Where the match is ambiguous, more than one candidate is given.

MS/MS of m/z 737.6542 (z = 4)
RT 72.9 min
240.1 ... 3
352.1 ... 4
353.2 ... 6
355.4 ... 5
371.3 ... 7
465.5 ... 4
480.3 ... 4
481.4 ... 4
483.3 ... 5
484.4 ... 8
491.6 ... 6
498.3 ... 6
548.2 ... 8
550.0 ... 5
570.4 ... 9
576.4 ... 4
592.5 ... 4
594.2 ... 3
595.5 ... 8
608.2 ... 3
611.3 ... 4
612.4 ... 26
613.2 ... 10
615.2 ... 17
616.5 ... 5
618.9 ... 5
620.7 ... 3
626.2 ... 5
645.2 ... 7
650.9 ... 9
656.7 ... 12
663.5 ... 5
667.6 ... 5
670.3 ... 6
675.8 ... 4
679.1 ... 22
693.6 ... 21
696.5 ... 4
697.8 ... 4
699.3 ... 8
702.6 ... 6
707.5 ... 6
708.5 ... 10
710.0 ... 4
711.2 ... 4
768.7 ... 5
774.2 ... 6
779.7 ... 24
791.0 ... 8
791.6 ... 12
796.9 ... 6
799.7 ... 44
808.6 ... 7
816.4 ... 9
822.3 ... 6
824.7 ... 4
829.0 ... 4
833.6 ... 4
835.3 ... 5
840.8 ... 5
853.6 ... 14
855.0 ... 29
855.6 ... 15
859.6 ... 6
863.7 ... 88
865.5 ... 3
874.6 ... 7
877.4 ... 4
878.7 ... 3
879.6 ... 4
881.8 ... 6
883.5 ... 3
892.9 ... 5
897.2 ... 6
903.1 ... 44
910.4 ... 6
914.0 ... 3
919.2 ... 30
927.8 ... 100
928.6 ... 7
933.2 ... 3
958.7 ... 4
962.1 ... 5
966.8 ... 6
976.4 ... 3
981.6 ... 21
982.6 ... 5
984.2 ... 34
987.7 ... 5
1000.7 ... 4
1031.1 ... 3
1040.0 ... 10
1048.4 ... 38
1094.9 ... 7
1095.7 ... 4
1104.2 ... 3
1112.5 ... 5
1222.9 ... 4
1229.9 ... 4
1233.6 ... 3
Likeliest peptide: LQLEQIQQLQQQLQLQLEEQK(cam)QR
Posterior probability: 0.45
Other contenders: LQLEQIQQLQQQLQLQLE(cam)EQKQR - 0.15; LQLEQIQQLQQQLQLQLEE(cam)QKQR - 0.10
Measured neutral mass: 2946.588 Da
Peak assignments (first sequence):
874.6	y6
987.7	y7
615.2	y9(2+)
679.1	y10(2+)
799.7	y12(2+)
863.7	y13(2+)
927.8	y14(2+)
984.2	y15(2+)
656.7	y15(3+)
1048.4	y16(2+)
699.3	y16(3+)
779.7	y18(3+)
903.1	y21(3+)
355.4	b3
484.4	b4
612.4	b5
853.6	b7
981.6	b8
1222.9	b10
595.5	b5-NH3
707.5	b6-H2O
708.5	b6-NH3
982.6	b8 M+1

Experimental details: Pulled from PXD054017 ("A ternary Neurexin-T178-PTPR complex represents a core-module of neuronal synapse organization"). The study covers Mus musculus and Rattus norvegicus. The peptides come from proteins digested with trypsin. Fragment masses are of low resolution, good to about 0.5 m/z.